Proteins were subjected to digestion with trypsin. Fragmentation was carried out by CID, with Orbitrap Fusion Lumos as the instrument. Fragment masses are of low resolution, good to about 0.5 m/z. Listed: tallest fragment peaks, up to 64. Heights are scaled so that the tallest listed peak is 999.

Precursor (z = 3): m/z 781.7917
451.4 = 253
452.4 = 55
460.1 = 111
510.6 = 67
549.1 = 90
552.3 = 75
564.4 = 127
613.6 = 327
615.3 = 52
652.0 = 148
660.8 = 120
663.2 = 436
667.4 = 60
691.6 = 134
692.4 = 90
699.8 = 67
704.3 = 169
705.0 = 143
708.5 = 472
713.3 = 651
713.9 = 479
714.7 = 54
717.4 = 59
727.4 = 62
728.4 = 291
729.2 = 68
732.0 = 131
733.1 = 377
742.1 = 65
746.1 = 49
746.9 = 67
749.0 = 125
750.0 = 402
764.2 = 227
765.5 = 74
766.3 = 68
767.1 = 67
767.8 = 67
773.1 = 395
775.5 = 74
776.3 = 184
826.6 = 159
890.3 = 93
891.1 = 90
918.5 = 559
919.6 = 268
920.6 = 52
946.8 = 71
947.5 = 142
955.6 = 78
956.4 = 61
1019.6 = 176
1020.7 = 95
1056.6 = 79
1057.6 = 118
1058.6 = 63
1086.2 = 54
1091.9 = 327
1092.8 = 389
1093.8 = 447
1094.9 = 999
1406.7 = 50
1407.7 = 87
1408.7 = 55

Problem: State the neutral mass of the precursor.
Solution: M = (m/z − 1.00728) × 3 = 2342.353 Da.

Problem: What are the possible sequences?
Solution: [+304.2071]-ETK[+304.2071]EEVTPEQLK[+304.2071] (very strong)

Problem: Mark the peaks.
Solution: 451.4 = y1, 452.4 = y1 M+1, 460.1 = y5(2+), 510.6 = y6(2+), 549.1 = b4(2+), 564.4 = y2, 613.6 = b5(2+), 663.2 = b6(2+), 713.3 = b7(2+), 826.6 = b9(2+), 890.3 = b10(2+), 918.5 = y5, 919.6 = y5 M+1, 947.5 = b11(2+), 955.6 = y11(2+), 1019.6 = y6, 1020.7 = y6 M+1

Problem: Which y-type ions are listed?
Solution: y1, y2, y5, y6 and y11.

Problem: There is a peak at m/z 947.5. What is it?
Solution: The peak at m/z 947.5 is assigned to b11(2+), which represents the first 11 residues (ETKEEVTPEQL), charge 2+.

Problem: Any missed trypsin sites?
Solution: 1 found, after K3.